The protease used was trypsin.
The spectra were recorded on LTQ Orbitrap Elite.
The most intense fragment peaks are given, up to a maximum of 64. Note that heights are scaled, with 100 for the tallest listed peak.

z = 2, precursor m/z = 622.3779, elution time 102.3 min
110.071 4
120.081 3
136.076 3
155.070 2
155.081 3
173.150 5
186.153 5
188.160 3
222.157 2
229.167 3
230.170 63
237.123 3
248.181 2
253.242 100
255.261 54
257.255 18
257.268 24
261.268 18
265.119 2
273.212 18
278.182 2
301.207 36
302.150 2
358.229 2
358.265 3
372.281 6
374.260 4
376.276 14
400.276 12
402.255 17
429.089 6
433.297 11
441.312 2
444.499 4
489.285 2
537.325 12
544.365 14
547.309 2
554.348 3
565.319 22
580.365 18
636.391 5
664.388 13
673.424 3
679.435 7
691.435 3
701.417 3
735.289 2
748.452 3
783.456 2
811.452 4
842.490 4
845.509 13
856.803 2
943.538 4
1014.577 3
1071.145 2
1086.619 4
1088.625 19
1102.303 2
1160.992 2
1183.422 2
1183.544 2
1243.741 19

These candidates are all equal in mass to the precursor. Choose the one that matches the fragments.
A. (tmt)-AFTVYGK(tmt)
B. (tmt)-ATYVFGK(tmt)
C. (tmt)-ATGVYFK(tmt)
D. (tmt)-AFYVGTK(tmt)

B fits best. b and y ions matched in the spectrum: 5 for A, 11 for B, 5 for C and 3 for D.

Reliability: 0.99
Explained peaks: F immonium = 120.081 | Y immonium = 136.076 | intact tag = 230.170 | a1 = 273.212 | b1 = 301.207 | y1-H2O = 358.265 | a2 = 374.260 | y1 = 376.276 | b2 = 402.255 | y2 = 433.297 | a3 = 537.325 | b3-H2O = 547.309 | b3 = 565.319 | y3 = 580.365 | a4 = 636.391 | b4 = 664.388 | y4 = 679.435 | a5 = 783.456 | b5 = 811.452 | y5 = 842.490 | y6 = 943.538 | precursor = 1243.741